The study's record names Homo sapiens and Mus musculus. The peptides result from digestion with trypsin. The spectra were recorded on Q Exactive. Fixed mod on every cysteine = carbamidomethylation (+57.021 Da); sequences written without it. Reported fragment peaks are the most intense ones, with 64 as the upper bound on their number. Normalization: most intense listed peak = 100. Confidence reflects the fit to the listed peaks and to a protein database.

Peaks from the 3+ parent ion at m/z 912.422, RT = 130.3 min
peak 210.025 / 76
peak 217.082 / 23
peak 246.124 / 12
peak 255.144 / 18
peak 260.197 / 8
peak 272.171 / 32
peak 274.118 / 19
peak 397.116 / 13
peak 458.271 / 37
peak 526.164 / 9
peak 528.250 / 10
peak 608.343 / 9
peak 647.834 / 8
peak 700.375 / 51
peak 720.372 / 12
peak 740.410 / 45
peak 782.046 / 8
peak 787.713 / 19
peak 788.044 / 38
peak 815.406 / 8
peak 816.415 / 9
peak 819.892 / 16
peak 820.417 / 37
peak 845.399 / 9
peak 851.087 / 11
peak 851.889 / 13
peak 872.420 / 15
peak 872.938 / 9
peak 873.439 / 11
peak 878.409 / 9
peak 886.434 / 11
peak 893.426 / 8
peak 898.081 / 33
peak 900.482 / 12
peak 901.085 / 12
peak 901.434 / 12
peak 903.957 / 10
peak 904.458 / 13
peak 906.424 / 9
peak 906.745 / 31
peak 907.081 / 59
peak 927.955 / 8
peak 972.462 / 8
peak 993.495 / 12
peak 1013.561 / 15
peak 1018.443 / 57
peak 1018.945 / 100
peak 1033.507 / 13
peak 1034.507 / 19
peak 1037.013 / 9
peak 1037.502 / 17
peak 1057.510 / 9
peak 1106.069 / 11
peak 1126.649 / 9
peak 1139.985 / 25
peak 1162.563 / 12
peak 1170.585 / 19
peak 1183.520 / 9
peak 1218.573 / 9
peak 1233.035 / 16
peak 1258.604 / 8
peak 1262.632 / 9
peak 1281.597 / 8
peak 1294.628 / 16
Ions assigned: 272.17 -> y2, 458.27 -> y4, 700.38 -> y6, 815.41 -> y7, 886.43 -> y8, 1033.51 -> y9, 1162.56 -> y10, 397.12 -> b4, 526.16 -> b5, 851.89 -> b15++, 1018.44 -> b18++, 255.14 -> y2-NH3, 906.42 -> parent-H2O+++, 906.75 -> parent-NH3+++, 907.08 -> parent-NH3+++ M+1, 1018.95 -> b18++ M+1
Suggested sequence: MAGDETQPTRFAFVEFADQNSVPR + a sodium ion in place of a proton (+21.982 Da) (site open) - 40%